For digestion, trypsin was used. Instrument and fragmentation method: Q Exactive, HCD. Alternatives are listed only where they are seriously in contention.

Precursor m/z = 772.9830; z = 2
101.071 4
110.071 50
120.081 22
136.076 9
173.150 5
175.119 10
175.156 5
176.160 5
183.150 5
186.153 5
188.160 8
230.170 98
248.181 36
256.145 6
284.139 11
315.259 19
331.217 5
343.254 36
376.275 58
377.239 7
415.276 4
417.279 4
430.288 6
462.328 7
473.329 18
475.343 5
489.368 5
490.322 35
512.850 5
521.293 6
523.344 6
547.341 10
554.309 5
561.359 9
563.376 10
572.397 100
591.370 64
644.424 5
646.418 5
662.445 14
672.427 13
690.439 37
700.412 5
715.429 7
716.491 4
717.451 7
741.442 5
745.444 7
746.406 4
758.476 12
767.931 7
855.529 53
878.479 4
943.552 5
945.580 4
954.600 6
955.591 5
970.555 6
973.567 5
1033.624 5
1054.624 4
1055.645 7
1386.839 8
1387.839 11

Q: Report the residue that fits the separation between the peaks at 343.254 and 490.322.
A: The two peaks differ by 147.068; this matches phenylalanine (F), residue mass 147.068.

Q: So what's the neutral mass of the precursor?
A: 1543.951 Da. Working: subtract the proton mass 1.00728 from the m/z, then multiply by 2.

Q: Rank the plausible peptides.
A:
* (tmt)-LFTVPWPVK(tmt) - 99%

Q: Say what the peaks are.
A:
y1 +K(tmt): 376.275
y2 +V: 475.343
y3 +P: 572.397
y4 +W: 758.476
y5 +P: 855.529
y6 +V: 954.600
y7 +T: 1055.645
b1 +(tmt)-L: 343.254
b2 +F: 490.322
b3 +T: 591.370
b4 +V: 690.439
b6 +PW: 973.567
b4-H2O: 672.427
a1: 315.259
a2: 462.328
a3: 563.376
a4: 662.445
a6: 945.580
PW-CO internal: 256.145
PW internal: 284.139
imm F: 120.081
whole tag: 230.170

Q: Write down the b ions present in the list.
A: b1, b2, b3, b4 and b6.

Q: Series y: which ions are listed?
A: y1, y2, y3, y4, y5, y6 and y7.

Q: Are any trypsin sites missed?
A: Zero.

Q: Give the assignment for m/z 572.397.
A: That peak, m/z 572.397, is y3: the last 3 residues (PVK), charge 1+.